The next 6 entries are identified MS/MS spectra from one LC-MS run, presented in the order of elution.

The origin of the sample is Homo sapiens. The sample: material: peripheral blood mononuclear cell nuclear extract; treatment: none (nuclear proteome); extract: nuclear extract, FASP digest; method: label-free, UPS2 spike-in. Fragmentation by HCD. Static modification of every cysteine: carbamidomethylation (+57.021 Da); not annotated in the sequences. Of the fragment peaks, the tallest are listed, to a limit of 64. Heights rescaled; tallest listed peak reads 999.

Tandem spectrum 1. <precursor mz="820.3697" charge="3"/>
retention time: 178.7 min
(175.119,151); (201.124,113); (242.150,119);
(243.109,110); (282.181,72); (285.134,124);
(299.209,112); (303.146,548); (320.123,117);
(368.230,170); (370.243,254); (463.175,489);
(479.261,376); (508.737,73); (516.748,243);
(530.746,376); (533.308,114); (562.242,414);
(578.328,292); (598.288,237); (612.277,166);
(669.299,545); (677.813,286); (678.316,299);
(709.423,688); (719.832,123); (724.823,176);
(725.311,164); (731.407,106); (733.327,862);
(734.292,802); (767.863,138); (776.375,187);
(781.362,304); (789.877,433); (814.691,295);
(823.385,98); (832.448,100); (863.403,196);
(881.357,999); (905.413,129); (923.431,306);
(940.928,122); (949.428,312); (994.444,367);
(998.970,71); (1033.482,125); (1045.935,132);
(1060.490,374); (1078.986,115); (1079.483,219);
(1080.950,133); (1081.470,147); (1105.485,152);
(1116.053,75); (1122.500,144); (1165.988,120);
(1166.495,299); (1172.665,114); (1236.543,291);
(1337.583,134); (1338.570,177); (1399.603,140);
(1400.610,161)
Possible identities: {"KGLAYCETHYNQLFGDVCFH": "near certain"}
Chemical formula: C110H155N29O32S2 | Precursor error: +1.6 ppm | Backbone bonds with an ion: 14 of 19 | Source protein: LIM and senescent cell antigen-like-containing domain protein 1 (LIMS1, P48059)
Peak annotations:
(175.119,151) [?]; (201.124,113) [?]; (242.150,119) [int. QL];
(243.109,110) [int. NQ]; (282.181,72) [b3-NH3]; (285.134,124) [y2-H2O];
(299.209,112) [b3]; (303.146,548) [y2]; (320.123,117) [int. FGD];
(368.230,170) [?]; (370.243,254) [b4]; (463.175,489) [y3];
(479.261,376) [?]; (508.737,73) [?]; (516.748,243) [?];
(530.746,376) [b9++]; (533.308,114) [b5]; (562.242,414) [y4];
(578.328,292) [?]; (598.288,237) [?]; (612.277,166) [b10++];
(669.299,545) [b11++]; (677.813,286) [?]; (678.316,299) [?];
(709.423,688) [?]; (719.832,123) [?]; (724.823,176) [b12-NH3++];
(725.311,164) [?]; (731.407,106) [?]; (733.327,862) [b12++];
(734.292,802) [y6]; (767.863,138) [?]; (776.375,187) [?];
(781.362,304) [b13-NH3++]; (789.877,433) [b13++]; (814.691,295) [parent-NH3+++];
(823.385,98) [?]; (832.448,100) [?]; (863.403,196) [b14++];
(881.357,999) [y7]; (905.413,129) [b8-H2O]; (923.431,306) [b8];
(940.928,122) [?]; (949.428,312) [b16++]; (994.444,367) [y8];
(998.970,71) [b17++]; (1033.482,125) [?]; (1045.935,132) [?];
(1060.490,374) [b9]; (1078.986,115) [b18++]; (1079.483,219) [b18++ iso1];
(1080.950,133) [y17++]; (1081.470,147) [?]; (1105.485,152) [y9-NH3];
(1116.053,75) [?]; (1122.500,144) [y9]; (1165.988,120) [y19++];
(1166.495,299) [y19++ iso1]; (1172.665,114) [?]; (1236.543,291) [y10];
(1337.583,134) [b11]; (1338.570,177) [?]; (1399.603,140) [y11];
(1400.610,161) [y11 iso1]

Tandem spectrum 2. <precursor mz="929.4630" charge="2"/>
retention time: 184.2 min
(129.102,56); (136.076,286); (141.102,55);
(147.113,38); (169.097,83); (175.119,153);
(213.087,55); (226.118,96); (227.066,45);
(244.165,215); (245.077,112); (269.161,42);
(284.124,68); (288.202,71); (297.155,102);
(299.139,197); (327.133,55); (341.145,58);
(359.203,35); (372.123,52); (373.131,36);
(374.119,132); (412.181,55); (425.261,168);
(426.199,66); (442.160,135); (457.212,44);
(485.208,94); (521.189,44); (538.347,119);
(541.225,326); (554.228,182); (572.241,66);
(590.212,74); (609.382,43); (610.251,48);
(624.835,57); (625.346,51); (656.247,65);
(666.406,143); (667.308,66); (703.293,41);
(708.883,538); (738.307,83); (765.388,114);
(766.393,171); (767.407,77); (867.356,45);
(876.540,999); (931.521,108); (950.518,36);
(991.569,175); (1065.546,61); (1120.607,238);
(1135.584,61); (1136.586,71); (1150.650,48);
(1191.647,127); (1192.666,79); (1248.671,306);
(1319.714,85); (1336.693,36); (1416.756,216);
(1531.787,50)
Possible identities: {"YYDPAGAEDPLGAIHLR": "near certain"}
Chemical formula: C84H124N22O26 | Precursor error: +3.1 ppm | Backbone bonds with an ion: 14 of 16 | Source protein: Pleckstrin (PLEK, P08567)
Peak annotations:
(129.102,56) [?]; (136.076,286) [imm(Y)]; (141.102,55) [int. PA-CO];
(147.113,38) [?]; (169.097,83) [int. PA]; (175.119,153) [y1];
(213.087,55) [int. DP]; (226.118,96) [int. PAG]; (227.066,45) [int. ED-H2O];
(244.165,215) [?]; (245.077,112) [int. ED]; (269.161,42) [?];
(284.124,68) [int. DPA]; (288.202,71) [y2]; (297.155,102) [int. PAGA];
(299.139,197) [a2]; (327.133,55) [b2]; (341.145,58) [int. DPAG];
(359.203,35) [?]; (372.123,52) [?]; (373.131,36) [?];
(374.119,132) [?]; (412.181,55) [?]; (425.261,168) [y3];
(426.199,66) [int. PAGAE]; (442.160,135) [b3]; (457.212,44) [?];
(485.208,94) [?]; (521.189,44) [?]; (538.347,119) [y4];
(541.225,326) [int. PAGAED]; (554.228,182) [?]; (572.241,66) [?];
(590.212,74) [?]; (609.382,43) [y5]; (610.251,48) [b5];
(624.835,57) [y12++]; (625.346,51) [?]; (656.247,65) [?];
(666.406,143) [y6]; (667.308,66) [?]; (703.293,41) [?];
(708.883,538) [y14++]; (738.307,83) [b7]; (765.388,114) [?];
(766.393,171) [y15++]; (767.407,77) [?]; (867.356,45) [b8];
(876.540,999) [y8]; (931.521,108) [?]; (950.518,36) [?];
(991.569,175) [y9]; (1065.546,61) [?]; (1120.607,238) [y10];
(1135.584,61) [?]; (1136.586,71) [?]; (1150.650,48) [?];
(1191.647,127) [y11]; (1192.666,79) [?]; (1248.671,306) [y12];
(1319.714,85) [y13]; (1336.693,36) [?]; (1416.756,216) [y14];
(1531.787,50) [y15]

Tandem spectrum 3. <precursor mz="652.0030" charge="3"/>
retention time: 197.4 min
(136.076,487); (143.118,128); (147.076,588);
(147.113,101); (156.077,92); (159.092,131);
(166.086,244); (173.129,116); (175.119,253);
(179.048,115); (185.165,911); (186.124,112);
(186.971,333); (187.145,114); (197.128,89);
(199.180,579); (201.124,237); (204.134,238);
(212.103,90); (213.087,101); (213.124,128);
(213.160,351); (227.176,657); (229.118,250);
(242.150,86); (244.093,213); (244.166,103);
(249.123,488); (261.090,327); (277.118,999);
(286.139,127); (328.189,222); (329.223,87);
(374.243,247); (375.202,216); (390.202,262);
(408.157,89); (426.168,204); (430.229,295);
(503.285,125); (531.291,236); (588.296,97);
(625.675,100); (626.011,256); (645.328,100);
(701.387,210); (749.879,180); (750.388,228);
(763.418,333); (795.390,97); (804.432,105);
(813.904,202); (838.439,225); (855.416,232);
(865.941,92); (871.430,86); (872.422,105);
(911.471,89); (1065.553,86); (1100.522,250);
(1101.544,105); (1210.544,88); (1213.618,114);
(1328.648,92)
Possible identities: {"VLDGAGLDIDFHLASPEGK": "near certain"}
Chemical formula: C87H136N22O29 | Precursor error: +1.4 ppm | Backbone bonds with an ion: 12 of 18 | Source protein: Transmembrane emp24 domain-containing protein 5 (TMED5, Q9Y3A6)
Peak annotations:
(136.076,487) [?]; (143.118,128) [?]; (147.076,588) [?];
(147.113,101) [y1]; (156.077,92) [?]; (159.092,131) [?];
(166.086,244) [?]; (173.129,116) [?]; (175.119,253) [?];
(179.048,115) [?]; (185.165,911) [a2]; (186.124,112) [y2-H2O];
(186.971,333) [?]; (187.145,114) [?]; (197.128,89) [?];
(199.180,579) [?]; (201.124,237) [?]; (204.134,238) [y2];
(212.103,90) [?]; (213.087,101) [?]; (213.124,128) [?];
(213.160,351) [b2]; (227.176,657) [?]; (229.118,250) [?];
(242.150,86) [int. AGL]; (244.093,213) [int. DGA]; (244.166,103) [?];
(249.123,488) [?]; (261.090,327) [?]; (277.118,999) [?];
(286.139,127) [y6-NH3++]; (328.189,222) [b3]; (329.223,87) [?];
(374.243,247) [?]; (375.202,216) [?]; (390.202,262) [?];
(408.157,89) [?]; (426.168,204) [?]; (430.229,295) [y4];
(503.285,125) [?]; (531.291,236) [?]; (588.296,97) [y6];
(625.675,100) [?]; (626.011,256) [?]; (645.328,100) [?];
(701.387,210) [y7]; (749.879,180) [y14++]; (750.388,228) [?];
(763.418,333) [?]; (795.390,97) [?]; (804.432,105) [?];
(813.904,202) [y16++]; (838.439,225) [y8]; (855.416,232) [?];
(865.941,92) [?]; (871.430,86) [y17++]; (872.422,105) [?];
(911.471,89) [?]; (1065.553,86) [?]; (1100.522,250) [y10];
(1101.544,105) [?]; (1210.544,88) [?]; (1213.618,114) [y11];
(1328.648,92) [y12]

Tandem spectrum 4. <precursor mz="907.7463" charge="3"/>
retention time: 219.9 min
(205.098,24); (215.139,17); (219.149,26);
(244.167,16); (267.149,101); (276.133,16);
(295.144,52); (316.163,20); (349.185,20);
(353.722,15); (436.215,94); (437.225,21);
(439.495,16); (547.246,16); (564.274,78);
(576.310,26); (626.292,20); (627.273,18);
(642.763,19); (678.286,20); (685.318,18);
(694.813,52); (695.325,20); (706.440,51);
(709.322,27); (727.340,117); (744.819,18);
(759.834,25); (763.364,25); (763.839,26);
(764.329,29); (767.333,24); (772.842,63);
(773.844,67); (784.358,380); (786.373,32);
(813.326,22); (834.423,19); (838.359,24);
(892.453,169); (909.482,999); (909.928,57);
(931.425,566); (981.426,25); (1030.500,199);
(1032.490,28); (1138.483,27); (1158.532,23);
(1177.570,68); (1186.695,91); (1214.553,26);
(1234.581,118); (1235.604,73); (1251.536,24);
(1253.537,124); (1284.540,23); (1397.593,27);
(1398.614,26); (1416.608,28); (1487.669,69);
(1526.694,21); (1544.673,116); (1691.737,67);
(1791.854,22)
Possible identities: {"FFINTERDDDYAGFVFGYQSSSR": "near certain"}
Chemical formula: C123H169N31O40 | Precursor error: +1.0 ppm | Backbone bonds with an ion: 12 of 22 | Source protein: Thrombospondin-1 (THBS1, P07996)
Peak annotations:
(205.098,24) [int. GF]; (215.139,17) [?]; (219.149,26) [?];
(244.167,16) [?]; (267.149,101) [a2]; (276.133,16) [int. AGF];
(295.144,52) [b2]; (316.163,20) [?]; (349.185,20) [y3];
(353.722,15) [?]; (436.215,94) [y4]; (437.225,21) [?];
(439.495,16) [?]; (547.246,16) [y5-NH3]; (564.274,78) [y5];
(576.310,26) [?]; (626.292,20) [?]; (627.273,18) [b10++];
(642.763,19) [?]; (678.286,20) [?]; (685.318,18) [?];
(694.813,52) [?]; (695.325,20) [?]; (706.440,51) [?];
(709.322,27) [y6-H2O]; (727.340,117) [y6]; (744.819,18) [?];
(759.834,25) [?]; (763.364,25) [?]; (763.839,26) [b13-H2O++];
(764.329,29) [b13-NH3++]; (767.333,24) [y7-NH3]; (772.842,63) [b13++];
(773.844,67) [?]; (784.358,380) [y7]; (786.373,32) [?];
(813.326,22) [?]; (834.423,19) [?]; (838.359,24) [?];
(892.453,169) [?]; (909.482,999) [?]; (909.928,57) [?];
(931.425,566) [y8]; (981.426,25) [?]; (1030.500,199) [y9];
(1032.490,28) [?]; (1138.483,27) [?]; (1158.532,23) [?];
(1177.570,68) [y10]; (1186.695,91) [?]; (1214.553,26) [?];
(1234.581,118) [y11]; (1235.604,73) [?]; (1251.536,24) [?];
(1253.537,124) [b10]; (1284.540,23) [?]; (1397.593,27) [?];
(1398.614,26) [b11-H2O]; (1416.608,28) [b11]; (1487.669,69) [b12];
(1526.694,21) [?]; (1544.673,116) [b13]; (1691.737,67) [b14];
(1791.854,22) [?]

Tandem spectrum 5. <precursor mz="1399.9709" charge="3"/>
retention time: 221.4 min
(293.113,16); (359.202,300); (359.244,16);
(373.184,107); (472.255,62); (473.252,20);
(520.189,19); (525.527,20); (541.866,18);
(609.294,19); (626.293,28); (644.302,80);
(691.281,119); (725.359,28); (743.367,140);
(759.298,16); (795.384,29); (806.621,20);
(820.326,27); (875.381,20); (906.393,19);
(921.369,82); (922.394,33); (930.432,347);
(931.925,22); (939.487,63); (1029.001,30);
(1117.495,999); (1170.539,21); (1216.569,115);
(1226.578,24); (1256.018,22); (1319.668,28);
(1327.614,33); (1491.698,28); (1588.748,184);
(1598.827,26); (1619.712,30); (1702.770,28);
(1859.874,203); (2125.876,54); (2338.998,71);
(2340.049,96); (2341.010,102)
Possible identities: {"EYTPYEEGLHSVDVTYDGSPVPSSPFQVPVTEGCDPSR": "very likely"}
Chemical formula: C184H269N45O66S | Precursor error: +2.7 ppm | Backbone bonds with an ion: 11 of 37 | Source protein: Filamin-A (FLNA, P21333)
Peak annotations:
(293.113,16) [b2]; (359.202,300) [y3]; (359.244,16) [?];
(373.184,107) [int. PFQ]; (472.255,62) [int. PFQV]; (473.252,20) [?];
(520.189,19) [?]; (525.527,20) [?]; (541.866,18) [?];
(609.294,19) [?]; (626.293,28) [?]; (644.302,80) [int. PSSPFQ];
(691.281,119) [y6]; (725.359,28) [?]; (743.367,140) [?];
(759.298,16) [?]; (795.384,29) [?]; (806.621,20) [?];
(820.326,27) [y7]; (875.381,20) [?]; (906.393,19) [?];
(921.369,82) [y8]; (922.394,33) [?]; (930.432,347) [y17++];
(931.925,22) [?]; (939.487,63) [?]; (1029.001,30) [?];
(1117.495,999) [y10]; (1170.539,21) [?]; (1216.569,115) [y11];
(1226.578,24) [?]; (1256.018,22) [?]; (1319.668,28) [?];
(1327.614,33) [y12-NH3]; (1491.698,28) [y13]; (1588.748,184) [y14];
(1598.827,26) [?]; (1619.712,30) [b14]; (1702.770,28) [b15-H2O];
(1859.874,203) [y17]; (2125.876,54) [?]; (2338.998,71) [b21];
(2340.049,96) [?]; (2341.010,102) [?]

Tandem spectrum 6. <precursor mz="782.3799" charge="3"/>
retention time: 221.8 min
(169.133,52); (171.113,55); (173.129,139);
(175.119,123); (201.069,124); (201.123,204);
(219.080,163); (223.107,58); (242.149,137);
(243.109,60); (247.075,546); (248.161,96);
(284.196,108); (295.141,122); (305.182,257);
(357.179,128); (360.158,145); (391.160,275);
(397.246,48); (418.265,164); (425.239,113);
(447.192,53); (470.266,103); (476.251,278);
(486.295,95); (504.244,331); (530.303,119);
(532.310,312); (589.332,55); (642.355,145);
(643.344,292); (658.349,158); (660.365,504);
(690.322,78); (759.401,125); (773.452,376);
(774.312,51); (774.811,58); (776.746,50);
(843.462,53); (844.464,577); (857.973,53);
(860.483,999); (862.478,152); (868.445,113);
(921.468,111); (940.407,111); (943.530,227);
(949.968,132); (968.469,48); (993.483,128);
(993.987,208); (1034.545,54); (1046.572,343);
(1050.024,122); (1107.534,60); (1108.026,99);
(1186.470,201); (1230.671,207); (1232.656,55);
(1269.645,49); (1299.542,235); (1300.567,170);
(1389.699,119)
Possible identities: {"MDLSYSMKDDLWSIQNLGTK": "near certain"}
Chemical formula: C102H161N25O34S2 | Precursor error: +4.2 ppm | Backbone bonds with an ion: 16 of 19 | Source protein: Integrin beta-3 (ITGB3, P05106)
Peak annotations:
(169.133,52) [?]; (171.113,55) [int. LG]; (173.129,139) [?];
(175.119,123) [?]; (201.069,124) [?]; (201.123,204) [y4-NH3++];
(219.080,163) [a2]; (223.107,58) [?]; (242.149,137) [int. IQ];
(243.109,60) [int. QN]; (247.075,546) [b2]; (248.161,96) [y2];
(284.196,108) [?]; (295.141,122) [?]; (305.182,257) [y3];
(357.179,128) [?]; (360.158,145) [b3]; (391.160,275) [?];
(397.246,48) [?]; (418.265,164) [y4]; (425.239,113) [?];
(447.192,53) [b4]; (470.266,103) [?]; (476.251,278) [?];
(486.295,95) [?]; (504.244,331) [?]; (530.303,119) [?];
(532.310,312) [y5]; (589.332,55) [?]; (642.355,145) [y6-H2O];
(643.344,292) [y6-NH3]; (658.349,158) [?]; (660.365,504) [y6];
(690.322,78) [?]; (759.401,125) [y13++]; (773.452,376) [y7];
(774.312,51) [?]; (774.811,58) [?]; (776.746,50) [?];
(843.462,53) [y8-NH3]; (844.464,577) [?]; (857.973,53) [?];
(860.483,999) [y8]; (862.478,152) [?]; (868.445,113) [y15++];
(921.468,111) [?]; (940.407,111) [?]; (943.530,227) [?];
(949.968,132) [y16++]; (968.469,48) [?]; (993.483,128) [y17++];
(993.987,208) [y17++ iso1]; (1034.545,54) [?]; (1046.572,343) [y9];
(1050.024,122) [y18++]; (1107.534,60) [y19++]; (1108.026,99) [y19++ iso1];
(1186.470,201) [b10]; (1230.671,207) [?]; (1232.656,55) [?];
(1269.645,49) [?]; (1299.542,235) [b11]; (1300.567,170) [?];
(1389.699,119) [y12]